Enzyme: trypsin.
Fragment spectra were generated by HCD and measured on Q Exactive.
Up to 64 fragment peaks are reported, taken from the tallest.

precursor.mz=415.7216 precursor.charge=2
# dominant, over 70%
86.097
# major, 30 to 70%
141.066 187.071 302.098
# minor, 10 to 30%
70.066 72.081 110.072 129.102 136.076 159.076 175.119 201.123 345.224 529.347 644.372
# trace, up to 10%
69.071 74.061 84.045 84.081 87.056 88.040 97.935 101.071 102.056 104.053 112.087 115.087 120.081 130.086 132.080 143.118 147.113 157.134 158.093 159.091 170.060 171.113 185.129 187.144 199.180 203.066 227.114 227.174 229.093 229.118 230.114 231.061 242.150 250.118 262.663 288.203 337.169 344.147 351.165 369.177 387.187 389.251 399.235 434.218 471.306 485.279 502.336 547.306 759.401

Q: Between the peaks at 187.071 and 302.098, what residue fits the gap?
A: Peak-to-peak difference 115.027; matches aspartate (D), residue mass 115.027.

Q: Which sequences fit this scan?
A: ADDIAGIR - 99%

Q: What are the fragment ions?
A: immonium L/I (86.097), immonium D (88.040), immonium R-NH3 (112.087), internal GI-CO (143.118), internal IA-CO (157.134), y(1)-NH3 (158.093), a(2) (159.076), internal GI (171.113), y(1) (175.119), internal IA (185.129), b(2) (187.071), internal DI-CO (201.123), internal DD-CO (203.066), internal DI (229.118), internal DD (231.061), internal IAG (242.150), y(2) (288.203), b(3) (302.098), internal DDI (344.147), y(3) (345.224), y(4)-NH3 (399.235), y(5) (529.347), y(6) (644.372), y(7) (759.401)

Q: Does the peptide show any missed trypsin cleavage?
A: Zero missed sites.

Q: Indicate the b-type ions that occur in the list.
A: b2 and b3.

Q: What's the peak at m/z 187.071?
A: m/z 187.071 is b(2): the first 2 residues (AD), charge 1+.